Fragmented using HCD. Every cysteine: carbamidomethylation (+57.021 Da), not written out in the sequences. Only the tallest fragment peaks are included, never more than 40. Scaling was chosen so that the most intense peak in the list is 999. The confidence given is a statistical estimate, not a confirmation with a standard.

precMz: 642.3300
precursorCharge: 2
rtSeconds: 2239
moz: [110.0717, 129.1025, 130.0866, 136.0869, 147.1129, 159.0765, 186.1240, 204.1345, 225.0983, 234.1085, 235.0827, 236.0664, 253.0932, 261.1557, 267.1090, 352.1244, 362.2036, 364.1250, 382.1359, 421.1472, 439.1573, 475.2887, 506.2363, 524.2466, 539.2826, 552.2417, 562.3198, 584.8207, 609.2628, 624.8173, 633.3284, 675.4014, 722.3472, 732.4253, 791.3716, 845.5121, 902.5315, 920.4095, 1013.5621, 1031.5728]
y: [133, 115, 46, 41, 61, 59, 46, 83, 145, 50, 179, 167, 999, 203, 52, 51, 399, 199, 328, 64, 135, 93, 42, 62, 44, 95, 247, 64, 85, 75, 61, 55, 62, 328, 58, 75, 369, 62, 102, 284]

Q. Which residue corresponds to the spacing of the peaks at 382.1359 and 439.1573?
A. The step is 57.0214; glycine (G) has residue mass 57.0215 and matches it.

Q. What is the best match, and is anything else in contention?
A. DHEGLGISITGGK
Confidence: 0.99

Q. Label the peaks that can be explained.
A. {"253.0932": "b2", "362.2036": "y4", "902.5315": "y10", "382.1359": "b3", "732.4253": "y8", "1031.5728": "y11", "562.3198": "y6", "261.1557": "y3", "364.1250": "b3-H2O", "235.0827": "b2-H2O", "225.0983": "a2", "439.1573": "b4", "110.0717": "imm(H)", "129.1025": "y1-H2O", "1013.5621": "y11-H2O", "552.2417": "b5", "475.2887": "y5", "609.2628": "b6", "204.1345": "y2", "845.5121": "y9", "584.8207": "y12++", "421.1472": "b4-H2O", "524.2466": "a5", "722.3472": "b7", "147.1129": "y1", "633.3284": "precursor-H2O++", "159.0765": "int(TG)", "791.3716": "b8-H2O", "675.4014": "y7", "267.1090": "int(HE)", "130.0866": "y1-NH3", "186.1240": "y2-H2O"}

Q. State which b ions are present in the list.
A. b2, b3, b4, b5, b6 and b7.

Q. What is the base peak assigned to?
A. m/z 253.0932 = b2; the first 2 residues (DH), charge 1+.

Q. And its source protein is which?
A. Golgi-associated PDZ and coiled-coil motif-containing protein (GOPC, Q9HD26), residues 295 to 307.